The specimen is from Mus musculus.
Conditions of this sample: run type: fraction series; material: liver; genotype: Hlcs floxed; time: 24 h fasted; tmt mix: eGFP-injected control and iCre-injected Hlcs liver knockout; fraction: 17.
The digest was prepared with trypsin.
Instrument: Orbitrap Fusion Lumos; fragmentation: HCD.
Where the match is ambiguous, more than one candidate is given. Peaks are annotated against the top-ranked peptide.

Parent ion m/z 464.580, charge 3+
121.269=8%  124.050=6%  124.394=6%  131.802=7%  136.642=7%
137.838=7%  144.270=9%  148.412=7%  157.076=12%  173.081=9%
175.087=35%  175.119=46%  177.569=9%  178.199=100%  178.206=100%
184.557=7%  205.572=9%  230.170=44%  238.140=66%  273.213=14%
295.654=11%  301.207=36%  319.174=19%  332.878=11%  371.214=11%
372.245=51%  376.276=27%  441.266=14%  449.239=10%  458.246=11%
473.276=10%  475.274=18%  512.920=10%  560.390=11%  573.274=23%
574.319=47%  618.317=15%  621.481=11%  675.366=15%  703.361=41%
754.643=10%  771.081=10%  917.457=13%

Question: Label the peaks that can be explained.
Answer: y1 +R 175.119, y4 +SGR 475.274, y4++ 238.140, y5++ +D 295.654, b1 +[+229.1629]-A 301.207, b2 +A 372.245, b3 +W[+15.9949] 574.319, b4 +E 703.361, b6 +VD 917.457, y3-NH3 371.214, y4-NH3 458.246, y5-NH3 573.274, a1 273.213, a4 675.366, tag ion 230.170

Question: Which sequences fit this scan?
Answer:
1. [+229.1629]-AAW[+15.9949]EVDSGRR	90%

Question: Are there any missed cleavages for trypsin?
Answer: Missed cleavage count: 1; located after R9.

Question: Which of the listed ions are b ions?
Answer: b1, b2, b3, b4 and b6.